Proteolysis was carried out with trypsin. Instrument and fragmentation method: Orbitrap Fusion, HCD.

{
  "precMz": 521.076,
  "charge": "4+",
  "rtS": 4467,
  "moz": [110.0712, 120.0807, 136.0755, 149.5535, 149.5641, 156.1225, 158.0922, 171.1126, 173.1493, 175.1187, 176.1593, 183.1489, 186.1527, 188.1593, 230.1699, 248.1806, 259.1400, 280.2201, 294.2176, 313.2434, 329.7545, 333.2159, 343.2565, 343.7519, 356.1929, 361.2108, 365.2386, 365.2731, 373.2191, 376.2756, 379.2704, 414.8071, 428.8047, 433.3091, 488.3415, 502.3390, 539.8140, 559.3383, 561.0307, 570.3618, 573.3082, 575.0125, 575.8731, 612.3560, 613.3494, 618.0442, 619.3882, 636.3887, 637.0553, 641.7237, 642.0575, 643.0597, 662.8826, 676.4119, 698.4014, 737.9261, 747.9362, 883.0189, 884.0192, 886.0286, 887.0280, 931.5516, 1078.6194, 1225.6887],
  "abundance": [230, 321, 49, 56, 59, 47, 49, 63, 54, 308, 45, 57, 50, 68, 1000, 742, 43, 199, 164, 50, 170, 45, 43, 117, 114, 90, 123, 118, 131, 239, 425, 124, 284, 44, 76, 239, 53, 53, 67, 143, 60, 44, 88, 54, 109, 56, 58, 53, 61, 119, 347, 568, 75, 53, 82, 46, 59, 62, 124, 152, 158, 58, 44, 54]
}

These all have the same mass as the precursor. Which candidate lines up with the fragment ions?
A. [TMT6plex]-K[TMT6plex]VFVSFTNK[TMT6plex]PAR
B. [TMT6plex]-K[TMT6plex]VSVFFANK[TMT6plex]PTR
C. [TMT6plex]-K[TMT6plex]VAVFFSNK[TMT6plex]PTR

[TMT6plex]-K[TMT6plex]VAVFFSNK[TMT6plex]PTR, listed as C.

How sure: 0.99
Peak assignments: intact tag = 230.1699, b3^2 = 379.2704, immonium F = 120.0807, y1 = 175.1187, b4^2 = 428.8047, b5^2 = 502.3390, b1^2 = 294.2176, b9^3 = 570.3618, y3 = 373.2191, b2^2 = 343.7519, y3-NH3 = 356.1929, y8^2 = 613.3494, b6^2 = 575.8731, y10^2 = 698.4014, y9^2 = 662.8826, y11^2 = 747.9362, y6 = 931.5516, b7^2 = 619.3882, y8 = 1225.6887, b8^2 = 676.4119, internal SNK[TMT6plex] = 559.3383, y7^2 = 539.8140, y1-NH3 = 158.0922, y7 = 1078.6194, y2-NH3 = 259.1400